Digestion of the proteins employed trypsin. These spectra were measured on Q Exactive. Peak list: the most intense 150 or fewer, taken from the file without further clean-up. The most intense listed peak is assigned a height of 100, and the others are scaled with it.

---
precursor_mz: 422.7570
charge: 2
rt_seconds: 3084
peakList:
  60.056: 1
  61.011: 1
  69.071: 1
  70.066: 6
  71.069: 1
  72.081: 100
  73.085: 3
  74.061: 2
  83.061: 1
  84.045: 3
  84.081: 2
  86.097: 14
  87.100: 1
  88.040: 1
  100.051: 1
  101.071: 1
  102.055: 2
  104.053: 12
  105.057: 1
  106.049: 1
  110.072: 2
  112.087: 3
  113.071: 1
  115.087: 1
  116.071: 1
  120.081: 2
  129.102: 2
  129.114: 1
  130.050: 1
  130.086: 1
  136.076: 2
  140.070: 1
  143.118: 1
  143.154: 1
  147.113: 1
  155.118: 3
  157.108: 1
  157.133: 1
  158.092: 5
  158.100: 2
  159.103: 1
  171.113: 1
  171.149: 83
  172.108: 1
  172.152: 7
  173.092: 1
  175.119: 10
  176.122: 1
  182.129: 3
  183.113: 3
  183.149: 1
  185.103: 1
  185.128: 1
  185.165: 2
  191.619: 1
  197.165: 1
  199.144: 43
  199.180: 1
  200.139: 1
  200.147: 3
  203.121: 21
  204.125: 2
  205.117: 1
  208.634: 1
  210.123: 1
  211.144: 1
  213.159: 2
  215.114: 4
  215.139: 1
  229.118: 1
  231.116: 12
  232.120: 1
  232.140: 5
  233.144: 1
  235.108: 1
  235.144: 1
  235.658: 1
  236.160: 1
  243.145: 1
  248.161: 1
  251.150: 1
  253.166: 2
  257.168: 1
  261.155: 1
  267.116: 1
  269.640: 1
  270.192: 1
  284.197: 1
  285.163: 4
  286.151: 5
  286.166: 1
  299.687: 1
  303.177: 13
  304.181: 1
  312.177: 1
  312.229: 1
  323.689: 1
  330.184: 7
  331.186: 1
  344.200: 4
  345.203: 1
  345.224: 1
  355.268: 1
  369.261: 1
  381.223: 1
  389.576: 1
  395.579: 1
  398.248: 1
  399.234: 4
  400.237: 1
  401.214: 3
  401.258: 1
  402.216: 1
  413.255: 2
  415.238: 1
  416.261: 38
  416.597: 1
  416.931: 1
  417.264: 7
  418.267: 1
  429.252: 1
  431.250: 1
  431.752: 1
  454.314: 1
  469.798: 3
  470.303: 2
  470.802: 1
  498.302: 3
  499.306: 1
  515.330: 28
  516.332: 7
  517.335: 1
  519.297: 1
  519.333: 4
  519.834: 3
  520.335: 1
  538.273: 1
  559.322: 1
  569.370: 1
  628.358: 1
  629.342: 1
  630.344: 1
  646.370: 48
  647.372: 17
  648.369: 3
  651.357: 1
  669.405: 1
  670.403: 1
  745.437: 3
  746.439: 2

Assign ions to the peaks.
Imm-V 72.081; Imm-V iso1 73.085; Imm-L/I 86.097; Imm-L/I iso1 87.100; Imm-M 104.053; Imm-M iso1 105.057; Imm-R-NH3 112.087; Imm-R 129.114; y1-H2O 157.108; internal LA-CO 157.133; y1-NH3 158.092; a2 171.149; a2 iso1 172.152; y1 175.119; y1 iso1 176.122; internal LA 185.128; internal VL-CO 185.165; b2 199.144; b2 iso1 200.147; internal VM-CO 203.121; internal VM-CO iso1 204.125; y4 2+ 208.634; internal VL 213.159; y2-NH3 215.114; internal VM 231.116; internal VM iso1 232.120; y2 232.140; y2 iso1 233.144; internal VLA 284.197; y3-NH3 286.151; y3 303.177; y3 iso1 304.181; b3-H2O 312.177; y6 2+ 323.689; b3 330.184; b3 iso1 331.186; internal MVL 344.200; internal MVL iso1 345.203; y4-H2O 398.248; y4-NH3 399.234; y4-NH3 iso1 400.237; a4 401.258; internal MVLA 415.238; y4 416.261; y4 iso1 417.264; y4 iso2 418.267; b4 429.252; y5-NH3 498.302; y5-NH3 iso1 499.306; y5 515.330; y5 iso1 516.332; y5 iso2 517.335; y6-NH3 629.342; y6-NH3 iso1 630.344; y6 646.370; y6 iso1 647.372; y7 745.437; y7 iso1 746.439

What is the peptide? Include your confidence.
VVMVLAGR [99%]

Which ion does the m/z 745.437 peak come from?
The annotation at m/z 745.437 is y7, which stands for the last 7 residues (VMVLAGR), charge 1+.

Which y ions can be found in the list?
y1, y2, y3, y4, y5, y6 and y7.